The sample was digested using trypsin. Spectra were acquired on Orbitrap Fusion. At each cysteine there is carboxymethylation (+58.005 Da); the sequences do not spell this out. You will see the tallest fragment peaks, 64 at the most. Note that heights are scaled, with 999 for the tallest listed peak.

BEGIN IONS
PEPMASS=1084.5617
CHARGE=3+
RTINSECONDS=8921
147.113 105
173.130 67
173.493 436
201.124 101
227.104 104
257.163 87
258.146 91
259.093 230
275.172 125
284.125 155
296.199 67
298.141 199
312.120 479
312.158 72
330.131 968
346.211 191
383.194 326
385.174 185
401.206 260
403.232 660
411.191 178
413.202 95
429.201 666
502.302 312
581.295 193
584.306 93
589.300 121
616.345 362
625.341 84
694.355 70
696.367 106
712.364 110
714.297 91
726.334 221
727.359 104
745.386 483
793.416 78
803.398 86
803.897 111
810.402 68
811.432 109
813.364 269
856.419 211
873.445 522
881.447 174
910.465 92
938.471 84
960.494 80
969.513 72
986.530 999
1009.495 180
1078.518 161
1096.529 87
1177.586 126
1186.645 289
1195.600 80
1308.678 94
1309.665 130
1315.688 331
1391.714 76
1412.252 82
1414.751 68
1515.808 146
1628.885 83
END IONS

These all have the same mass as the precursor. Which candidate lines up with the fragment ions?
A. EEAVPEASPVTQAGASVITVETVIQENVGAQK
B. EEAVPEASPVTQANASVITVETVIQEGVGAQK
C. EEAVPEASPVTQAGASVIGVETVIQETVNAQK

Answer: A (EEAVPEASPVTQAGASVITVETVIQENVGAQK).

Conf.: almost certain, 99%
Ions assigned: {"y1": 147.113, "internal-VT-CO": 173.130, "internal-VT": 201.124, "internal-PE": 227.104, "y2-H2O": 257.163, "y2-NH3": 258.146, "b2": 259.093, "y2": 275.172, "internal-PEA": 298.141, "b3-H2O": 312.120, "b3": 330.131, "y3": 346.211, "internal-PEAS": 385.174, "a4": 401.206, "y4": 403.232, "b4-H2O": 411.191, "b4": 429.201, "y5": 502.302, "internal-PEASPV": 581.295, "y6": 616.345, "b7": 726.334, "y7": 745.386, "b8": 813.364, "y8-NH3": 856.419, "y8": 873.445, "y9-NH3": 969.513, "y9": 986.530, "b10": 1009.495, "y11": 1186.645, "y12": 1315.688, "y28 2+": 1412.252, "y13": 1414.751, "y14": 1515.808, "y15": 1628.885}